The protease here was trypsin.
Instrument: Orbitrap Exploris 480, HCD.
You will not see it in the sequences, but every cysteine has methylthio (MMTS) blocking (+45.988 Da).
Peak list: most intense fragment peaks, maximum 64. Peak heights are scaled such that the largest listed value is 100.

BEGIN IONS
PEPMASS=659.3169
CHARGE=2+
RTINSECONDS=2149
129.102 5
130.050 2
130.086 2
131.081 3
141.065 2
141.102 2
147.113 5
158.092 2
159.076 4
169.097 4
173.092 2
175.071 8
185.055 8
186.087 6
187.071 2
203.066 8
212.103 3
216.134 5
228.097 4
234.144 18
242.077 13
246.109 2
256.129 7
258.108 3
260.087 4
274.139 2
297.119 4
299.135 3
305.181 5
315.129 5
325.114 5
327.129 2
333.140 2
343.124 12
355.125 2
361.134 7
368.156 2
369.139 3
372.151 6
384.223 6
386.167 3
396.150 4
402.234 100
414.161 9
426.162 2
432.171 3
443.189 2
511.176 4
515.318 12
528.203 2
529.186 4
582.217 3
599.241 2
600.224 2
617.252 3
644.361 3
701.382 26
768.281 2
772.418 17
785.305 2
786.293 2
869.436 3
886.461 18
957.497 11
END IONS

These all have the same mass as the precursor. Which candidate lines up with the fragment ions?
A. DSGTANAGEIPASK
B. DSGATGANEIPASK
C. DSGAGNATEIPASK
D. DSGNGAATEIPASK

Chosen: A (DSGTANAGEIPASK).

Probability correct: 0.99
Fragment ions:
y1+: 147.113
y2+: 234.144
y3+: 305.181
y4+: 402.234
y5+: 515.318
y6+: 644.361
y7+: 701.382
y8+: 772.418
y9+: 886.461
y10+: 957.497
b2+: 203.066
b3+: 260.087
b4+: 361.134
b5+: 432.171
b7+: 617.252
y1-H2O+: 129.102
y1-NH3+: 130.086
y2-H2O+: 216.134
y4-H2O+: 384.223
y9-NH3+: 869.436
b2-H2O+: 185.055
b3-H2O+: 242.077
b4-H2O+: 343.124
b5-H2O+: 414.161
b6-H2O+: 528.203
b6-NH3+: 529.186
b7-H2O+: 599.241
b7-NH3+: 600.224
b9-H2O+: 785.305
b9-NH3+: 786.293
a2+: 175.071
a4+: 333.140
int GT-CO: 131.081
int GT-H2O: 141.065
int PA-CO: 141.102
int AN-CO: 158.092
int GT: 159.076
int PA: 169.097
int TA: 173.092
int AN: 186.087
int GE: 187.071
int SGT-H2O: 228.097
int SGT: 246.109
int PAS: 256.129
int AGE: 258.108
int NAGE: 372.151